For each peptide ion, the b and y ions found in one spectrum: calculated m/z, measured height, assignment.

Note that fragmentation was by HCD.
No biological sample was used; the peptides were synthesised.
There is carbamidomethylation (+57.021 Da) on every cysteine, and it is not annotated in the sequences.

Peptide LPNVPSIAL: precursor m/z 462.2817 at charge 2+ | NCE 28
132.102	100	y1
211.144	31	b2
713.419	36	y7
792.461	41	b8
810.472	37	y8

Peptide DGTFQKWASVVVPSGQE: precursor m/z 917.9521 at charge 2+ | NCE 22
148.060	1	y1
276.119	1	y2
333.140	2	y3
420.173	1	y4
517.225	100	y5
549.230	1	b5
560.775	1	b10^2+
610.309	2	b11^2+
616.294	23	y6
659.843	2	b12^2+
677.325	1	b6
715.362	6	y7
814.430	1	y8
844.426	2	b16^2+
863.405	3	b7
901.463	2	y9
934.442	5	b8
1021.474	1	b9
1120.542	7	b10
1219.611	14	b11
1286.674	1	y12
1318.679	44	b12
1559.785	1	b15

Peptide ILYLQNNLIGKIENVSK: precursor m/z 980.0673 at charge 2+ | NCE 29
147.113	14	y1
227.175	89	b2
234.145	66	y2
333.213	18	y3
390.239	100	b3
447.256	36	y4
503.323	16	b4
576.299	40	y5
631.381	12	b5
664.880	4	y12^2+
689.383	34	y6
728.910	23	y13^2+
745.424	8	b6
785.452	43	y14^2+
813.964	5	b14^2+
817.478	13	y7
859.467	21	b7
863.499	6	b15^2+
866.983	77	y15^2+
874.499	93	y8
907.015	2	b16^2+
923.525	15	y16^2+
972.551	33	b8
987.583	50	y9
1085.635	14	b9
1100.667	19	y10
1142.657	3	b10
1214.710	23	y11
1270.752	3	b11
1328.753	46	y12
1383.836	12	b12
1456.812	32	y13
1512.878	8	b13
1569.896	12	y14
1626.921	4	b14
1725.990	5	b15
1732.959	7	y15

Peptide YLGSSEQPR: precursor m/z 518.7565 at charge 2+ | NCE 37
175.119	2	y1
272.172	8	y2
277.155	6	b2
334.176	1	b3
400.230	8	y3
529.273	3	y4
616.305	8	y5
703.337	9	y6
760.358	100	y7
873.442	16	y8

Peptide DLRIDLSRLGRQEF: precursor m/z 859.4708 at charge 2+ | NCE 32
166.086	3	y1
229.118	2	b2
385.219	5	b3
498.303	7	b4
553.309	5	y9^2+
579.289	2	y4
613.330	23	b5
636.310	2	y5
648.381	8	b11^2+
712.410	12	b12^2+
745.415	7	y12^2+
749.394	6	y6
776.931	35	b13^2+
801.957	100	y13^2+
969.548	3	b8
1105.611	13	y9

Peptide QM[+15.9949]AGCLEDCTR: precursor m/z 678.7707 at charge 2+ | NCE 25
175.119	10	y1
276.101	29	b2
276.167	10	y2
347.138	9	b3
404.160	42	b4
436.197	30	y3
477.194	15	y7^2+
505.705	5	y8^2+
541.224	37	y9^2+
551.224	72	y4
564.190	4	b5
614.741	9	y10^2+
677.275	4	b6
680.267	100	y5
793.351	85	y6
806.317	2	b7
921.344	2	b8
953.382	34	y7
1010.403	68	y8
1081.440	97	y9
1228.475	2	y10

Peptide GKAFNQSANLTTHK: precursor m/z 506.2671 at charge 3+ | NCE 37
147.113	68	y1
186.124	54	b2
257.161	22	b3
259.640	11	b5^2+
284.172	100	y2
323.669	20	b6^2+
357.201	11	y6^2+
385.219	55	y3
404.229	26	b4
486.267	96	y4
516.267	9	b10^2+
518.272	28	b5
599.351	44	y5
646.331	16	b6
713.394	70	y6
733.363	18	b7
784.431	41	y7
871.463	35	y8
918.443	19	b9

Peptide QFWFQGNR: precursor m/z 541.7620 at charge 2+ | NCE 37
175.119	19	y1
276.134	15	b2
289.162	3	y2
346.183	47	y3
462.214	7	b3
474.242	56	y4
621.310	98	y5
807.390	100	y6
908.405	1	b7
954.458	11	y7

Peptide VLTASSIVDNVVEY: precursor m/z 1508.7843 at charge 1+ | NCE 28
213.160	1	b2
314.207	2	b3
385.245	4	b4
410.192	3	y3
472.277	7	b5
509.261	1	y4
559.309	21	b6
672.393	28	b7
771.461	21	b8
837.399	5	y7
886.488	17	b9
950.483	5	y8
1000.531	30	b10
1037.515	2	y9
1099.599	100	b11
1124.547	1	y10
1195.584	1	y11
1198.668	13	b12
1296.632	1	y12
1327.710	6	b13

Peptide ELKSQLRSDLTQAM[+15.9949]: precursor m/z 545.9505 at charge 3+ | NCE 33
166.053	100	y1
237.090	45	y2
243.134	6	b2
365.149	1	y3
371.229	1	b3
458.261	1	b4
529.285	8	b9^2+
585.828	7	b10^2+
586.320	4	b5
636.351	11	b11^2+
697.359	1	y12^2+
700.381	13	b12^2+
735.899	5	b13^2+
1057.564	2	b9
1170.648	2	b10
1271.695	3	b11

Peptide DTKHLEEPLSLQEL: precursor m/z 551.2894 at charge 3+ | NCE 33
132.102	100	y1
173.092	1	b3^2+
217.082	5	b2
261.145	13	y2
362.685	2	b6^2+
389.203	3	y3
427.206	7	b7^2+
475.733	23	b8^2+
482.236	4	b4
502.287	5	y4
532.275	24	b9^2+
575.791	56	b10^2+
589.319	1	y5
595.320	6	b5
632.333	19	b11^2+
696.362	12	b12^2+
724.362	8	b6
760.883	3	b13^2+
853.405	19	b7
950.458	2	b8
1063.542	6	b9
1150.574	7	b10
1263.658	3	b11

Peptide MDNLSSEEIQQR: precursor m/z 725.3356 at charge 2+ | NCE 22
175.119	8	y1
247.075	7	b2
303.178	17	y2
361.118	36	b3
431.236	26	y3
474.202	28	b4
544.320	15	y4
561.234	14	b5
602.302	8	y10^2+
648.266	3	b6
673.363	20	y5
777.308	4	b7
802.405	13	y6
889.437	45	y7
906.351	5	b8
976.469	100	y8
1019.435	7	b9
1089.553	10	y9
1147.494	4	b10
1275.552	4	b11
1318.623	4	y11

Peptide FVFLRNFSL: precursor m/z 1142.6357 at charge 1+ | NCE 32
247.144	87	b2
394.213	100	b3
507.297	13	b4
636.346	20	y5
663.398	80	b5
749.430	28	y6
777.441	27	b6
896.499	42	y7
924.509	14	b7
1011.541	29	b8

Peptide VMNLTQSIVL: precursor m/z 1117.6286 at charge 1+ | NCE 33
231.116	23	b2
345.159	100	b3
458.243	30	b4
559.291	18	b5
774.381	15	b7